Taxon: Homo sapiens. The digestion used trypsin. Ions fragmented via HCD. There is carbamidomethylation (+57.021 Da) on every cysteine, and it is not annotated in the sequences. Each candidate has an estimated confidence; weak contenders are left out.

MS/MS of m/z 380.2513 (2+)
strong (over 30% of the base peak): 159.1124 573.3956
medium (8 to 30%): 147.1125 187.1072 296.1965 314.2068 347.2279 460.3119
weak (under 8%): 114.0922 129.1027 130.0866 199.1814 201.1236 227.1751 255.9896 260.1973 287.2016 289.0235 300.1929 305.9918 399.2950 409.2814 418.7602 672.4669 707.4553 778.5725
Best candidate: SVLISLK
Certainty: probable, 90%
Other candidates: SVIISIK, outside chance, 10%
Leucine and isoleucine cannot be told apart here.
Mods: none
Elemental formula: C35H66N8O10
Error: -2.8 ppm
Bond coverage: 6 of 6
Order taken from the database: none
Annotated peaks, assuming the first: y1 +K = 147.11, y2 +L = 260.20, y3 +S = 347.23, y4 +I = 460.31, y5 +L = 573.40, y5²⁺ = 287.20, y6 +V = 672.47, b2 +SV = 187.11, b3 +L = 300.19, y1-H2O = 129.10, y1-NH3 = 130.09, a2 = 159.11, int LI-CO = 199.18, int IS = 201.12, int LI = 227.18, int LIS-H2O = 296.20, int LIS = 314.21